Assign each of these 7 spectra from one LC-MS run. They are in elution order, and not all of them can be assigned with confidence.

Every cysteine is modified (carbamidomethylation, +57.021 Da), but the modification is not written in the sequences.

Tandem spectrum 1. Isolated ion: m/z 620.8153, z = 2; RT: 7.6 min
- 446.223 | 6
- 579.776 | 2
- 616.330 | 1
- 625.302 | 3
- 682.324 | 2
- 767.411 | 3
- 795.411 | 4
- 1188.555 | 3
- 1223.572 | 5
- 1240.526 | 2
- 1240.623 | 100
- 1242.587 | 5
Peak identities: -
Match: no reliable match

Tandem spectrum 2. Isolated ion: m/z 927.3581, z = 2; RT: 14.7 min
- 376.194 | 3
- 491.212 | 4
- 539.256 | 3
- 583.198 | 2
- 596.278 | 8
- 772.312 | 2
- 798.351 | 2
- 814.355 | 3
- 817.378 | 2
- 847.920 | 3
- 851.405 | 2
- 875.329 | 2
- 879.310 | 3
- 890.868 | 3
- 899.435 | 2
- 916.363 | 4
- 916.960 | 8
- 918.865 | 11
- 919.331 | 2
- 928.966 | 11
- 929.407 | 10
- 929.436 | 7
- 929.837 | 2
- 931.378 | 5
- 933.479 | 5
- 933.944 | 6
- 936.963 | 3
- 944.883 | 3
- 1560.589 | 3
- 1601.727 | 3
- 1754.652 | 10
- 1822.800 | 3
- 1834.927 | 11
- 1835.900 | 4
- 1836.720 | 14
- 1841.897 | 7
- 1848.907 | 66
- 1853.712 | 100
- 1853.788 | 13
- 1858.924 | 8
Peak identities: -
Match: none found

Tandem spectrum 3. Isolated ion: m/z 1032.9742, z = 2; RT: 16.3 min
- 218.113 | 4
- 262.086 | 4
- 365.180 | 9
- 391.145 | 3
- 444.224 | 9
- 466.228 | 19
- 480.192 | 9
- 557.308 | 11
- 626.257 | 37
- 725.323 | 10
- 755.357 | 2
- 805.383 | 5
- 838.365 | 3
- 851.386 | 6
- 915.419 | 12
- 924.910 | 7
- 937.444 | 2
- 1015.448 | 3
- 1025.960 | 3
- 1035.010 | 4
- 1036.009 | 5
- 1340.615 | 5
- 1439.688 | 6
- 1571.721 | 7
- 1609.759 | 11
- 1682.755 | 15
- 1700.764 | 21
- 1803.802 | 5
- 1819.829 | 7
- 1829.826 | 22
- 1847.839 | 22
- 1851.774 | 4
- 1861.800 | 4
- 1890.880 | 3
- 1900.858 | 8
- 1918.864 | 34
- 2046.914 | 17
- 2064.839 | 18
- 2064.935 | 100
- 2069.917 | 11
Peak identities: -
Match: not identified

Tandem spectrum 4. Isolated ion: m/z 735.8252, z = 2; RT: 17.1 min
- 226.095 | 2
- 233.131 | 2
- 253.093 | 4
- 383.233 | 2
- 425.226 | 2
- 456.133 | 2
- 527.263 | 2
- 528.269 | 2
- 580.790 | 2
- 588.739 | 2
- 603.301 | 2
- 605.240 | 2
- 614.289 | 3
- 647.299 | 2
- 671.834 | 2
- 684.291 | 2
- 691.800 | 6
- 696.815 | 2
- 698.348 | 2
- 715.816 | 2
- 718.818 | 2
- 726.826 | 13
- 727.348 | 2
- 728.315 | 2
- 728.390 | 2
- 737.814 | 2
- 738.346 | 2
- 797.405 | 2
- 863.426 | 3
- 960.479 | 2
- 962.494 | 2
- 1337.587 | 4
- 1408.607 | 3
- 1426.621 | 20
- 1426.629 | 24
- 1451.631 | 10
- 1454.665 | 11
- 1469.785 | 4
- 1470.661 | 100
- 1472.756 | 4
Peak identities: -
Match: unknown

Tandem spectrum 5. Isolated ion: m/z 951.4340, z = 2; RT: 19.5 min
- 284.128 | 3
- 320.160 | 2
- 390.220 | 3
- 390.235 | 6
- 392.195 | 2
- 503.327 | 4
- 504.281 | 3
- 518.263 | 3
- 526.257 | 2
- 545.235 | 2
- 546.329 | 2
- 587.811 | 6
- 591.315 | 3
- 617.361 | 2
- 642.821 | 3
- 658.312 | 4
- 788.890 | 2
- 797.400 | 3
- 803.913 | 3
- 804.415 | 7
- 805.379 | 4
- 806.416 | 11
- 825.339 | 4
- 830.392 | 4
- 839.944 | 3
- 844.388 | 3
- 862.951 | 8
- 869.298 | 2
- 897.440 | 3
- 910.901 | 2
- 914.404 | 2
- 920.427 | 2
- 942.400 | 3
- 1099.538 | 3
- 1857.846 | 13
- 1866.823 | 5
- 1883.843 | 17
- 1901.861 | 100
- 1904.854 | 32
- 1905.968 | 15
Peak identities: -
Match: no confident match

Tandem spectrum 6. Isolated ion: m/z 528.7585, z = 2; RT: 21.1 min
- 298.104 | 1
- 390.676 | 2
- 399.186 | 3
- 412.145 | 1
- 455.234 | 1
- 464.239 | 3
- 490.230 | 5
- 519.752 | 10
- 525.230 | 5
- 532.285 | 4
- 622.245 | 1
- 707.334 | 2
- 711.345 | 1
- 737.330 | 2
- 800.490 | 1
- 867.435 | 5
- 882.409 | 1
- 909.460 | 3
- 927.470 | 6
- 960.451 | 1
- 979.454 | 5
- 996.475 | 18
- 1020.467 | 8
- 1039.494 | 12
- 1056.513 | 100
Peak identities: -
Match: no confident match

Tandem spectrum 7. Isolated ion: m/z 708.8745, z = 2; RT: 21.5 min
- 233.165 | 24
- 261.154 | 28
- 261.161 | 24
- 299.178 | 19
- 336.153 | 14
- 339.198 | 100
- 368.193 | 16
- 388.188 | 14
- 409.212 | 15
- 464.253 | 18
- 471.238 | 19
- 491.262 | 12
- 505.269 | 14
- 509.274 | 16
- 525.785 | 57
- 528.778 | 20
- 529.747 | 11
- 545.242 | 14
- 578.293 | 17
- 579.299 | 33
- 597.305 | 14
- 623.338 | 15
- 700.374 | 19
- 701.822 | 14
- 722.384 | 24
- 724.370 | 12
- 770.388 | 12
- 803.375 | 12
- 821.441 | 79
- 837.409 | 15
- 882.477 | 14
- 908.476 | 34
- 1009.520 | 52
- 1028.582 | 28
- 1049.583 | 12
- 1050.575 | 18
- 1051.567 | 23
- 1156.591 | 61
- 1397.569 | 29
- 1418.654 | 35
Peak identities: y5 623.338; y7 821.441; y8 908.476; y9 1009.520; y9++ 505.269; y10 1156.591; b2 261.161; b4 509.274; b4-H2O 491.262; b5-H2O 578.293; a2 233.165; p-NH3++ 700.374
Match: FIFTSPTFVTEK
Confidence in the match: probable

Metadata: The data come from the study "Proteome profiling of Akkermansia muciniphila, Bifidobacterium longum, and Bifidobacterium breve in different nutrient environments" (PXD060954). Derived from Akkermansia muciniphila ATCC BAA-835. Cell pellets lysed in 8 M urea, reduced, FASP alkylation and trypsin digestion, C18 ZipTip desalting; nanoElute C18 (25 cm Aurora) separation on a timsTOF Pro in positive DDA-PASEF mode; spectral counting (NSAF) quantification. Sample details: strain: ATCC BAA-835; treatment: monoculture; medium: BHI base medium; material: cell pellet; time: 24 h. Cleavage enzyme: trypsin. Instrument of acquisition: timsTOF Pro.